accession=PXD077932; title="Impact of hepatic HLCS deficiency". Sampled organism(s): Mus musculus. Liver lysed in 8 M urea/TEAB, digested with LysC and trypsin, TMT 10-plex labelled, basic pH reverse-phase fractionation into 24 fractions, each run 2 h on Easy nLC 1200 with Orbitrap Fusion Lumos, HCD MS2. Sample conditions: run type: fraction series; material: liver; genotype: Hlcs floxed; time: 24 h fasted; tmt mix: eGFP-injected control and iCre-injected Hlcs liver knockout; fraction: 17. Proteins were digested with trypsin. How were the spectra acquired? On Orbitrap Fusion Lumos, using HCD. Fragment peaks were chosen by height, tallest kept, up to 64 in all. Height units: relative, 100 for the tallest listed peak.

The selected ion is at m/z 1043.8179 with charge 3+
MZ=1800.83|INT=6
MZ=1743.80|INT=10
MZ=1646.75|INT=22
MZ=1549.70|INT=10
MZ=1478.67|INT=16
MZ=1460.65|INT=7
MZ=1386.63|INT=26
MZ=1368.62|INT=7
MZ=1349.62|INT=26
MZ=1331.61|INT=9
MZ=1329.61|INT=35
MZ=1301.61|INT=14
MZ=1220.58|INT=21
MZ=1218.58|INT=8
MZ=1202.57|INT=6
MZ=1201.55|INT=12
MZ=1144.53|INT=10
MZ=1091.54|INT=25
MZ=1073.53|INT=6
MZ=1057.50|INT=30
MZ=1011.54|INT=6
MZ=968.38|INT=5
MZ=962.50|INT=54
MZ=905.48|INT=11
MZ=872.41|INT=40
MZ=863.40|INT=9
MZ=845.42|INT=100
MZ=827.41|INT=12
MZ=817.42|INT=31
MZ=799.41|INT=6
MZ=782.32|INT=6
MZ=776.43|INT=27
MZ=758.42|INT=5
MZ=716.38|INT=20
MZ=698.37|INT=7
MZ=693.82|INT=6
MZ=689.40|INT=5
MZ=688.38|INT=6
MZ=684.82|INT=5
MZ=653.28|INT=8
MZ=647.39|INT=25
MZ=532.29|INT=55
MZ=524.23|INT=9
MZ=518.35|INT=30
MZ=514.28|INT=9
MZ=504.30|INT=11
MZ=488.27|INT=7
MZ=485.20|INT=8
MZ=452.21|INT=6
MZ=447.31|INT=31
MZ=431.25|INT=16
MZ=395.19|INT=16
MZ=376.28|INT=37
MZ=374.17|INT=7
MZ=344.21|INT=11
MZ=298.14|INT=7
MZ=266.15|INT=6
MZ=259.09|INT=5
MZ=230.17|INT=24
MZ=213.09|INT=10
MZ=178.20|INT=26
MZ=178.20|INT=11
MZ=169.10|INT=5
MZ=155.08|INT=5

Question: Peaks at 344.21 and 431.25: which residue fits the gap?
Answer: gap=87.04; residue=serine (S); residue mass=87.03

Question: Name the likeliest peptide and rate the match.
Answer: (+229.16)-NSTPSEPDSGQGPPAEEEEGEEEAAK(+229.16) - 99%

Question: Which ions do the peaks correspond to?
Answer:
845.42	b6
532.29	b3
962.50	y7
872.41	y14^2
376.28	y1
1329.61	b11
447.31	y2
817.42	a6
518.35	y3
1057.50	b8
776.43	y5
1349.62	y10
1386.63	b12
647.39	y4
1091.54	y8
230.17	intact tag
1646.75	y13
1220.58	y9
716.38	b5
431.25	b2
1478.67	y11
395.19	internal PPAE
1301.61	a11
1201.55	b10
827.41	b6-H2O
504.30	a3
905.48	y6
344.21	b1
213.09	internal PD
1144.53	b9
1549.70	y12
1743.80	y14
514.28	b3-H2O
524.23	internal PPAEE
1331.61	y10-H2O
863.40	y14-H2O^2
653.28	internal PPAEEE
485.20	internal PDSGQ
698.37	b5-H2O
298.14	internal PAE
1368.62	b12-H2O
1460.65	y11-H2O
266.15	internal PPA
1073.53	y8-H2O
1800.83	y15
1202.57	y9-H2O
688.38	a5
259.09	internal EE
155.08	internal GP
169.10	internal PA
758.42	y5-H2O

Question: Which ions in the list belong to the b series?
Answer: b1, b2, b3, b5, b6, b8, b9, b10, b11 and b12.

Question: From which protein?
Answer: Hepatoma-derived growth factor (Hdgf, P51859), residues 198 to 223.

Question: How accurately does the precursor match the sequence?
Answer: Referenced to the computed m/z of 1043.8177, the error is +0.2 ppm.

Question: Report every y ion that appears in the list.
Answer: y1, y2, y3, y4, y5, y6, y7, y8, y9, y10, y11, y12, y13, y14 and y15.